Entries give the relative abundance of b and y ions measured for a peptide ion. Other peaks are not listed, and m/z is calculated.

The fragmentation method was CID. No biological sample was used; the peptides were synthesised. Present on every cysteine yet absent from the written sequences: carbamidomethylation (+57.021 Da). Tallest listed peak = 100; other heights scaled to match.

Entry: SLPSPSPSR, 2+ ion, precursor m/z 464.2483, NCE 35
175.119 | 1 y1
201.123 | 3 b2
262.151 | 1 y2
272.148 | 1 y5^2
298.176 | 1 b3
359.204 | 1 y3
364.190 | 100 y7^2
385.208 | 1 b4
446.236 | 1 y4
482.261 | 1 b5
543.289 | 3 y5
569.293 | 1 b6
630.321 | 1 y6
666.346 | 1 b7
727.373 | 10 y7
753.378 | 1 b8

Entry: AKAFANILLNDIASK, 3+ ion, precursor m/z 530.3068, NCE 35
153.095 | 1 y3^2
200.139 | 5 b2
209.626 | 1 b4^2
209.637 | 1 y4^2
234.145 | 8 y2
245.145 | 1 b5^2
267.150 | 1 y5^2
271.176 | 1 b3
302.166 | 1 b6^2
305.182 | 9 y3
324.172 | 3 y6^2
358.708 | 23 b7^2
380.714 | 26 y7^2
415.250 | 68 b8^2
418.245 | 10 b4
418.266 | 10 y4
437.256 | 30 y8^2
471.792 | 29 b9^2
489.282 | 4 b5
493.798 | 5 y9^2
533.293 | 1 y5
550.819 | 1 y10^2
586.327 | 16 b11^2
586.338 | 16 y11^2
603.325 | 11 b6
642.869 | 8 b12^2
647.336 | 77 y6
659.872 | 1 y12^2
678.388 | 13 b13^2
695.390 | 2 y13^2
716.409 | 57 b7
721.904 | 8 b14^2
759.438 | 1 y14^2
760.420 | 100 y7
829.493 | 23 b8
873.504 | 18 y8
942.577 | 2 b9
986.588 | 1 y9
1056.620 | 1 b10
1100.631 | 1 y10
1171.647 | 1 b11
1171.668 | 1 y11

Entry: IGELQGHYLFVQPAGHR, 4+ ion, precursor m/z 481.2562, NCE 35
156.593 | 1 y2^2
171.113 | 3 b2
175.119 | 1 y1
185.103 | 1 y3^2
220.622 | 1 y4^2
255.477 | 1 y7^3
269.148 | 32 y5^2
300.155 | 3 b3
304.500 | 1 y8^3
312.178 | 1 y2
333.178 | 1 y6^2
342.194 | 1 y9^3
368.193 | 1 b7^2
369.199 | 19 y3
382.712 | 1 y7^2
396.549 | 1 y10^3
413.239 | 2 b4
440.236 | 8 y4
442.235 | 1 y11^3
449.725 | 3 b8^2
456.246 | 5 y8^2
461.242 | 6 y12^3
503.928 | 3 y13^3
506.267 | 5 b9^2
512.788 | 3 y9^2
537.289 | 100 y5
541.623 | 13 y14^3
579.801 | 39 b10^2
583.302 | 1 b16^3
584.637 | 28 y15^3
594.320 | 2 y10^2
598.320 | 11 b6
603.645 | 82 y16^3
629.335 | 25 b11^2
662.849 | 1 y11^2
665.348 | 4 y6
691.360 | 1 y12^2
693.364 | 29 b12^2
735.378 | 2 b7
741.891 | 1 b13^2
755.389 | 1 y13^2
764.416 | 1 y7
777.409 | 1 b14^2
805.920 | 1 b15^2
811.931 | 1 y14^2
874.449 | 1 b16^2
898.442 | 1 b8
904.963 | 1 y16^2
911.485 | 1 y8
1011.526 | 3 b9
1158.594 | 3 b10
1187.632 | 1 y10
1257.663 | 1 b11
1385.721 | 1 b12